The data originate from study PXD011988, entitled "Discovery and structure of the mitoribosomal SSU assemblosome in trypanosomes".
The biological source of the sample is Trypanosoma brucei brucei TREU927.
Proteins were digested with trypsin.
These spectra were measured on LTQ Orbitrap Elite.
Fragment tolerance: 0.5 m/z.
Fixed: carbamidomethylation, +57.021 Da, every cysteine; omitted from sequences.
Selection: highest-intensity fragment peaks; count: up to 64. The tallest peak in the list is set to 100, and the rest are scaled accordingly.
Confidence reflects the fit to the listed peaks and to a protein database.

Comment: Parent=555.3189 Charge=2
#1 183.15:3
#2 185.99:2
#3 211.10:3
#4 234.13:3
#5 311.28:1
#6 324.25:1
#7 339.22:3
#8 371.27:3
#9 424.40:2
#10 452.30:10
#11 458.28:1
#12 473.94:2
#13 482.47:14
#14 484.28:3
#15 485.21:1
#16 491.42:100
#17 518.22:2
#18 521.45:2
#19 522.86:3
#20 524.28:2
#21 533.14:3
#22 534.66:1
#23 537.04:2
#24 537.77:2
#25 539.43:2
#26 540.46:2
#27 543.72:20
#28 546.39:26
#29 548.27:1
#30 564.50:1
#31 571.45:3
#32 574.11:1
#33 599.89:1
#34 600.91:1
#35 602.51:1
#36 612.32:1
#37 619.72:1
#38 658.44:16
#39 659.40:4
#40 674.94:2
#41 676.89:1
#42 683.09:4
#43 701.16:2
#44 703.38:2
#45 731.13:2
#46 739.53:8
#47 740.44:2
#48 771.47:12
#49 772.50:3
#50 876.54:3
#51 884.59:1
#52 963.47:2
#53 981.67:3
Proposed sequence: GAPLLSSLHSK
Match probability: 0.99
Modified residues: none
Elemental formula: C49H84N14O15
Precursor error: -0.7 ppm
Explained intensity: 74%
From protein: Uncharacterized protein (Tb11.55.0016, Q386Z1)
Protein's organism: Trypanosoma brucei
Observed mass: 1108.623 Da
Identified fragments:
y2	234.13
b4	339.22
y3	371.27
a5	424.40
b5	452.30
b10^2+ or y9-18^2+	482.47
y4	484.28
y4 M+1	485.21
y9^2+	491.42
p-18^2+	546.39
y5	571.45
y6	658.44
y6 M+1	659.40
b8	739.53
b8 M+1	740.44
y7	771.47
y7 M+1	772.50
b9	876.54
b10	963.47
y9	981.67